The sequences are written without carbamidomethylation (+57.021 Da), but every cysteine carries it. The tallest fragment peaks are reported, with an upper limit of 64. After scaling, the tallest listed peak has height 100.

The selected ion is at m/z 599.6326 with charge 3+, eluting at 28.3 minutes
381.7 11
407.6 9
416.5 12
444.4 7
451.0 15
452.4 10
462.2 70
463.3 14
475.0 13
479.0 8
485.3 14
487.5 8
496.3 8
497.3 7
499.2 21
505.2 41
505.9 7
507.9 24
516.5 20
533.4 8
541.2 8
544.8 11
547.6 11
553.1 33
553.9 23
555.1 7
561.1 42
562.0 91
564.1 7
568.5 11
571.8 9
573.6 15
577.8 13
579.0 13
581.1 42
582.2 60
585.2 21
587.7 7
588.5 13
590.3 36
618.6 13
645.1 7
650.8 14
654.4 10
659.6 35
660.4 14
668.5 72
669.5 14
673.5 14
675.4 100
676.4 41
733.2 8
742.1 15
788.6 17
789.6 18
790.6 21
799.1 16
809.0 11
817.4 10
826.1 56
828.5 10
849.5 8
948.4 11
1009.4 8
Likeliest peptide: SNIHGPNECLNVPFAK
Confidence in the match: secure
Close rivals: -
Error: +4.7 ppm
Intensity explained: 46%
Backbone bonds with an ion: 9 of 15
Protein match: Cytosolic nonspecific dipeptidase, putative (Tb10.389.1480, Q389B7)
Organism: Trypanosoma brucei
Neutral mass: 1795.876 Da
Order taken from the database: S1-I3, P6-E8, N11-V12, P13-F14
Assigned peaks:
452.4,b4
462.2,y4
463.3,y4 isotope
475.0,y8^2+
496.3,b9-18^2+
505.2,b9^2+
562.0,b10^2+
645.1,y11^2+
668.5,b12^2+
673.5,y12^2+
675.4,y6
676.4,y6 isotope
742.1,y13^2+
788.6,y7
790.6,b14^2+
826.1,b15^2+
849.5,b8
948.4,y8
1009.4,b9

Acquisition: Sample organism: Trypanosoma brucei. Recorded for this sample: material: cell lysate; treatment: affinity pull-down with TbUMSBP2 bait; extract: high-salt eluate, SDS-PAGE gel band, tryptic digest. Peptides were generated by digestion with trypsin. MS/MS on LTQ Orbitrap, fragmentation by CID. Low-resolution MS/MS; allow 0.5 m/z on fragment masses.